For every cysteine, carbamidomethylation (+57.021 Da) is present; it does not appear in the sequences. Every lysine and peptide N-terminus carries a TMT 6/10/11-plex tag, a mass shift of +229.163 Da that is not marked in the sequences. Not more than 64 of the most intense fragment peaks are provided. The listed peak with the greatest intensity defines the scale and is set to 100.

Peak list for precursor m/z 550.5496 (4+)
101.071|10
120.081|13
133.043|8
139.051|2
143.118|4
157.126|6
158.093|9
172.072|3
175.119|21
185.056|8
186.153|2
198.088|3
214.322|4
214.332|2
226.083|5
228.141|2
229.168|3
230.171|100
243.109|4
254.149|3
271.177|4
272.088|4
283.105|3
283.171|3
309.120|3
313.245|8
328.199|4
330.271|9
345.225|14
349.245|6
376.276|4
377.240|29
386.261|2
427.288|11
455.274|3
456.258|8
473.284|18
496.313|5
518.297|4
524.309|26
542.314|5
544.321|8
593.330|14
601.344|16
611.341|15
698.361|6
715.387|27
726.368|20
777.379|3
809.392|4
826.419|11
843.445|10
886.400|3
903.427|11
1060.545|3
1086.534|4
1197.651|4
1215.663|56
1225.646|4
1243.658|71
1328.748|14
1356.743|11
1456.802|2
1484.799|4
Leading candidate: FFSDCKIQNGAQGIR [near certain]
Chemical formula: C91[13C]8H157N25[15N]2O27S | Calculated mass: 2198.1672 Da | Error: +0.9 ppm | Explained intensity: 82% | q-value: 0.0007 | Source protein: Heterogeneous nuclear ribonucleoprotein H (HNRNPH1, P31943) | Position in protein: 30-44 | Species: Homo sapiens | Measured neutral mass: 2198.169 Da | Order not shown by the fragments: G13-I14
Labelled peaks:
y1+	175.119
y3+	345.225
y4+	473.284
y5+	544.321
y6+	601.344
y7+	715.387
y8+	843.445
b1+	377.240
b2+	524.309
b3+	611.341
b4+	726.368
b5+	886.400
b6+	1243.658
b7+	1356.743
b8+	1484.799
y1-NH3+	158.093
y2-NH3+	271.177
y3-NH3+	328.199
y4-H2O+	455.274
y4-NH3+	456.258
y7-NH3+	698.361
y8-NH3+	826.419
y11-NH3+	1456.802
b3-H2O+	593.330
b6-H2O+	1225.646
a1+	349.245
a2+	496.313
a6+	1215.663
a7+	1328.748
int(NG)	172.072
int(QN)	243.109
int(CK)	518.297
imm(Q)	101.071
imm(F)	120.081
imm(C(cam))	133.043
whole tag	230.171

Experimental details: Organism of origin: Homo sapiens. Proteins were cut into peptides with trypsin. Recorded on Q Exactive HF-X. These are deconvoluted peaks, so an ion of higher charge, the precursor included, can appear at its 1+ m/z.